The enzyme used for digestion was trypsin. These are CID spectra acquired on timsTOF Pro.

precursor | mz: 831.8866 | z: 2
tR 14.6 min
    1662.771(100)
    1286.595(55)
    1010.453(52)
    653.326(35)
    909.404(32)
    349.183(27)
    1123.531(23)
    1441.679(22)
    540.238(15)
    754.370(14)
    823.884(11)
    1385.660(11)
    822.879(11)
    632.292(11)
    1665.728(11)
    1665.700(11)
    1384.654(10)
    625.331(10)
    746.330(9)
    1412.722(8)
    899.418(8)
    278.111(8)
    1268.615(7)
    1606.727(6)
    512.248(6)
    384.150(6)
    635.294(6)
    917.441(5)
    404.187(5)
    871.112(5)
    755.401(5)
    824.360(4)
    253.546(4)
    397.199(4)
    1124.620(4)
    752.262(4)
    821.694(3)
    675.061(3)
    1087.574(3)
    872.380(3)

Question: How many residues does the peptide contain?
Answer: 15 residues in total.

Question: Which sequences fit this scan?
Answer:
1. GYGVYLTYNLDGGDR | 99%

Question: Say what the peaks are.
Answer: b3 at 278.111, y4 at 404.187, a5 at 512.248, b5 at 540.238, a6 at 625.331, y6 at 632.292, y11-NH3++ at 635.294, b6 at 653.326, y7 at 746.330, b7 at 754.370, precursor-H2O++ at 822.879, b8-H2O at 899.418, y8 at 909.404, b8 at 917.441, y9 at 1010.453, y10 at 1123.531, y11 at 1286.595, y12 at 1385.660, precursor at 1662.771

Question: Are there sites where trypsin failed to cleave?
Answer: Missed sites: 0.

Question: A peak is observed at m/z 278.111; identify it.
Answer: m/z 278.111 represents b3, namely the first 3 residues (GYG), charge 1+.

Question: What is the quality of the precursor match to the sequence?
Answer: The m/z calculates to 831.8916, so the error is -6.0 ppm.

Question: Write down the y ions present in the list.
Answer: y4, y6, y7, y8, y9, y10, y11 and y12.